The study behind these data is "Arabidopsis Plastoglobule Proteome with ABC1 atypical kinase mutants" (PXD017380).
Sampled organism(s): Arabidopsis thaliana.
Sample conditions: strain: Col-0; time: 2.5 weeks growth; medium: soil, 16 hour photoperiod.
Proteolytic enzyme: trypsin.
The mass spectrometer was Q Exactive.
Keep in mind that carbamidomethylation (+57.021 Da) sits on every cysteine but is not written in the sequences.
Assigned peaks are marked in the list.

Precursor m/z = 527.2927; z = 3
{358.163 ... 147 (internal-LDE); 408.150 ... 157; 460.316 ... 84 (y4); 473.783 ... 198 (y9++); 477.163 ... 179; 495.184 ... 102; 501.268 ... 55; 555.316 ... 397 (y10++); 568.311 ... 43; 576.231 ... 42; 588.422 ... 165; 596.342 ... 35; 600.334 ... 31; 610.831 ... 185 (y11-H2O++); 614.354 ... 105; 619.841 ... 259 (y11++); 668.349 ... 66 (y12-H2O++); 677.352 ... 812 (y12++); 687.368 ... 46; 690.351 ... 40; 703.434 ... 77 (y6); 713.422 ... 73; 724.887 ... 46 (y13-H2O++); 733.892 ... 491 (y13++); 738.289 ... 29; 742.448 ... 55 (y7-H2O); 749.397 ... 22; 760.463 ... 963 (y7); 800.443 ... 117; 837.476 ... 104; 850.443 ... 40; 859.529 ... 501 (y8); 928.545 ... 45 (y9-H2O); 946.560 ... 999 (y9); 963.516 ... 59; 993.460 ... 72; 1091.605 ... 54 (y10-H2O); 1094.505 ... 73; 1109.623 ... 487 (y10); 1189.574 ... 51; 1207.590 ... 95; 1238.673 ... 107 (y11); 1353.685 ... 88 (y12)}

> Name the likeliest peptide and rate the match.
1) ILDEYSVGDKVTLK: firm

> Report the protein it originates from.
Protease Do-like 8, chloroplastic (DEGP8, Q9LU10), residues 416 to 429 (other genes whose proteins hold it: 1).